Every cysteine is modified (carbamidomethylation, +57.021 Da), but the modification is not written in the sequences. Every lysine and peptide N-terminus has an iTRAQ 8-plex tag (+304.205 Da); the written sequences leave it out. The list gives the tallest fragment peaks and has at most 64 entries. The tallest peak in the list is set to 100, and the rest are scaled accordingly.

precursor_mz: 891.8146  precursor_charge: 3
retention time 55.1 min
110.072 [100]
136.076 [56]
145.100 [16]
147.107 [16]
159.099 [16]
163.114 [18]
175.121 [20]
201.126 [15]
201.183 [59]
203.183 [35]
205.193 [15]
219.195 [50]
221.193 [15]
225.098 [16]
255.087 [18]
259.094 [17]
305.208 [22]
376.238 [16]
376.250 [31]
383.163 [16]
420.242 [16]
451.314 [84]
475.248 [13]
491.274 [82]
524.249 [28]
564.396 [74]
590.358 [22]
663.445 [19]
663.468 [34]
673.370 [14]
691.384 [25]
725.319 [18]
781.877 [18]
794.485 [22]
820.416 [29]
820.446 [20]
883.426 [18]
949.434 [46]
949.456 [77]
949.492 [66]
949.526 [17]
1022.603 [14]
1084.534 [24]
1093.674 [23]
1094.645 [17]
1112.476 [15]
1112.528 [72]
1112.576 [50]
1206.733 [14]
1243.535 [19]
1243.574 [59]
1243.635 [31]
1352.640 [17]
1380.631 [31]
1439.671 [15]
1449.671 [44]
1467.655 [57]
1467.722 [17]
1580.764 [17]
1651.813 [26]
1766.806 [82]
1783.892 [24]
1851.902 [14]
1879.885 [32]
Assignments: 110.072 is imm. H, 136.076 is imm. Y, 225.098 is int(HS), 305.208 is tag ion, 376.250 is b1, 451.314 is y1, 491.274 is b2, 564.396 is y2, 663.468 is y3, 673.370 is b4-H2O, 691.384 is b4, 725.319 is b10-H2O^2, 781.877 is b11-H2O^2, 820.446 is b5, 949.492 is b6, 1022.603 is y6, 1084.534 is a7, 1093.674 is y7, 1112.528 is b7, 1206.733 is y8, 1243.574 is b8, 1352.640 is a9, 1380.631 is b9, 1439.671 is a10, 1449.671 is b10-H2O, 1467.655 is b10, 1580.764 is b11, 1651.813 is b12, 1766.806 is b13, 1851.902 is a14, 1879.885 is b14
Best candidate: ADVTEEYMHSIADLMVLK
Match confidence: secure, 99%
Other possibilities: none in contention
Theoretical neutral mass: 2672.4015 Da; Mass error: +7.7 ppm; Share of listed intensity explained: 59%; Bond coverage: 16 of 17; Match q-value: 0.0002; Neutral mass: 2672.422 Da; Residues the ladder does not order: V3-T4

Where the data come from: In terms of species, the sample is from Arachis hypogaea. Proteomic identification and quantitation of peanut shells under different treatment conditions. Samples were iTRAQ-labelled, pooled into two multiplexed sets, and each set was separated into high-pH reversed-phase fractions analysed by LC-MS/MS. Conditions of this sample: run type: fraction series; material: shell; extract: high-pH reversed-phase peptide fraction; itraq channels: mixed treatment conditions. For digestion, trypsin was used. Data acquired on TripleTOF 5600.